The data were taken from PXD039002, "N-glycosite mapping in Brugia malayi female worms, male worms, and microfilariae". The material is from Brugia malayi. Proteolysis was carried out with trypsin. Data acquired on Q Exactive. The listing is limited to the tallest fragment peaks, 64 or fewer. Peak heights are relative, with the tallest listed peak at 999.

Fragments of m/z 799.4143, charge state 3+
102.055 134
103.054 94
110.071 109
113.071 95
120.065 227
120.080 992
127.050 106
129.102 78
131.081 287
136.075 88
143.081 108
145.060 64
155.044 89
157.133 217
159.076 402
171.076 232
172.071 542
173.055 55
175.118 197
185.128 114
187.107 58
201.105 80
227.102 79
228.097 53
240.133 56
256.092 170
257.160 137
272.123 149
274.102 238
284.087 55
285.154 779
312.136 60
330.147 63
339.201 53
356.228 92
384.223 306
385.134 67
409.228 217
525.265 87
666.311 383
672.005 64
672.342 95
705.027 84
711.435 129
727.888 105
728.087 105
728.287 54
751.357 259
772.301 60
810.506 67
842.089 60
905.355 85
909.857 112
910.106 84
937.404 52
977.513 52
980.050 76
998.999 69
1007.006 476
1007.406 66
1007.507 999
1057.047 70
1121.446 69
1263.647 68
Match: GNLVPMTVQAGDHVLLPEYGGTK
ID confidence: 90%
Alternatives: none in contention
Mods: none | Calculated mass: 2395.2206 Da | Matched intensity: 40% | Source protein: 10 kDa heat shock protein, mitochondrial (Bm13879, A0A1I9GCQ5) | Observed mass: 2395.221 Da
Marked peaks:
102.055 imm. E
110.071 imm. H
129.102 y1-H2O+
136.075 imm. Y
155.044 b2-NH3+
172.071 b2+
257.160 a3+
285.154 b3+
312.136 int PMT-H2O
330.147 int PMT
356.228 a4+
384.223 b4+
525.265 y5+
751.357 y7+
1007.006 y19++
1007.507 y19++ iso1